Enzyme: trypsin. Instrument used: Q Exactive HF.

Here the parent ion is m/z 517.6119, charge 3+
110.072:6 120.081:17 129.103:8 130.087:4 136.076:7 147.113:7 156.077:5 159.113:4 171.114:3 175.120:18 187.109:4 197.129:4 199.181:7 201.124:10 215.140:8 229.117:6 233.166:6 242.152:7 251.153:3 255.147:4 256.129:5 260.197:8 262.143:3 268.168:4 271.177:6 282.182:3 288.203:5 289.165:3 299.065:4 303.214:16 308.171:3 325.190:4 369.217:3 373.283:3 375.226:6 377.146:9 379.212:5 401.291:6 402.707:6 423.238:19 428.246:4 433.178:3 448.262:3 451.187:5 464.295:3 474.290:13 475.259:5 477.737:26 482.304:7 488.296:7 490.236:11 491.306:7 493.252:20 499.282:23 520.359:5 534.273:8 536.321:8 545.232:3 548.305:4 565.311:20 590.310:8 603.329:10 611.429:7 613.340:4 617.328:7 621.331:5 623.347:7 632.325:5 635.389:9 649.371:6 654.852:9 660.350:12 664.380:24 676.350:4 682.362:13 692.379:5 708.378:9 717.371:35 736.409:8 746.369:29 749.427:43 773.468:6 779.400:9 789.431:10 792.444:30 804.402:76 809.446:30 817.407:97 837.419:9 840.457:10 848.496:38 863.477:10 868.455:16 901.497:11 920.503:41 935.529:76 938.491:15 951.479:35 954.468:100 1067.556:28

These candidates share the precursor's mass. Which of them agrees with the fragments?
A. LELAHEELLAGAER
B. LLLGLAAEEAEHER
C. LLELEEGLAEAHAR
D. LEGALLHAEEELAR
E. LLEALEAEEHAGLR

D; LEGALLHAEEELAR. The number of matched b and y ions is 2 for A, 1 for B, 1 for C, 8 for D and 4 for E.

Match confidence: near certain
Assigned peaks: 110.072 [H immonium], 175.120 [y1+], 215.140 [a2+], 242.152 [int. GAL], 477.737 [y8++], 617.328 [y5+], 654.852 [y12++], 746.369 [y6+], 817.407 [y7+], 954.468 [y8+], 1067.556 [y9+]